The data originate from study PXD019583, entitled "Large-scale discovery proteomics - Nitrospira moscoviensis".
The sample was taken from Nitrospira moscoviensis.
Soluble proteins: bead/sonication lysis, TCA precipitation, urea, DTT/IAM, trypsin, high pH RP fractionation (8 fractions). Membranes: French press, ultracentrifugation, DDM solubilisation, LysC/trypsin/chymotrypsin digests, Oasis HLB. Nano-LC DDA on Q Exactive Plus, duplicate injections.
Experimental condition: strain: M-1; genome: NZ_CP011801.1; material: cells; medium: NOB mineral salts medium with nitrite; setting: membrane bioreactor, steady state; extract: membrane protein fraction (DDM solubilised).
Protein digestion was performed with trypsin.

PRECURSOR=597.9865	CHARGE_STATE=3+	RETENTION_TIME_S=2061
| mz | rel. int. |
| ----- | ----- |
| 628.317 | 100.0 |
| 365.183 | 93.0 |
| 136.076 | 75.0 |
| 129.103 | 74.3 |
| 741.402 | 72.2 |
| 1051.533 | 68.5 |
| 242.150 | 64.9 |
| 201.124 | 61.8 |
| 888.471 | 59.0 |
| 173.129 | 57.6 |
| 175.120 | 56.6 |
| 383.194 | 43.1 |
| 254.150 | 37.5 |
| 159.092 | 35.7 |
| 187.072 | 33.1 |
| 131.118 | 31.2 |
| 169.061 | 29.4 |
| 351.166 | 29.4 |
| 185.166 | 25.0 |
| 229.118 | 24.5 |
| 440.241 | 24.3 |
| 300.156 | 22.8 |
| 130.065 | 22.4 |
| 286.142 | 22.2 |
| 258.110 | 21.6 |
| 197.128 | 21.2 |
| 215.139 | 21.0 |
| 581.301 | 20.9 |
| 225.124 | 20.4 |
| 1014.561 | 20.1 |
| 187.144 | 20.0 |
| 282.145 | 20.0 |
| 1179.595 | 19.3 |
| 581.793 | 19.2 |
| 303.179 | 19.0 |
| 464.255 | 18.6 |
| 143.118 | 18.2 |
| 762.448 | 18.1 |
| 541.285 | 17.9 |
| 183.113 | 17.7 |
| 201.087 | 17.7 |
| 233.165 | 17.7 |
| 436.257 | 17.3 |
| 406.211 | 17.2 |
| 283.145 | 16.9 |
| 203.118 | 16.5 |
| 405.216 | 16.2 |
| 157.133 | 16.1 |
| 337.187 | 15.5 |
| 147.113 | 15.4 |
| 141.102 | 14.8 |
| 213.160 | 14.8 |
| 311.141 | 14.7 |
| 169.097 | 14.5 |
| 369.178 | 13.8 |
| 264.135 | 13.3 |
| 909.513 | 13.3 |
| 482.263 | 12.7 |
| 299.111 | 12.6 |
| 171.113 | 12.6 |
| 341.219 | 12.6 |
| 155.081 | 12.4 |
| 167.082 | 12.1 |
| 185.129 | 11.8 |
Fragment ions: 175.120 [y1 +R]; 303.179 [y3 +GA]; 440.241 [y4 +H]; 541.285 [y5 +T]; 628.317 [y6 +S]; 888.471 [y8 +FI]; 1179.595 [y10 +QY]; 187.072 [b2 +EG]; 300.156 [b3 +L]; 581.301 [y10-H2O++]; 581.793 [y10-NH3++]; 169.061 [b2-H2O]; 282.145 [b3-H2O]; 383.194 [b4-H2O]; 482.263 [b5-H2O]; 341.219 [int(VLQ)]; 405.216 [int(LQY)]; 136.076 [imm Y]
Putative peptide: EGLTVLQYFISTHGAR (almost certain, 99%)
Modified residues: none; Calculated mass: 1790.9315 Da; Explained intensity: 33%; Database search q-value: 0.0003; Taxon: Nitrospira moscoviensis; Precursor neutral mass: 1790.938 Da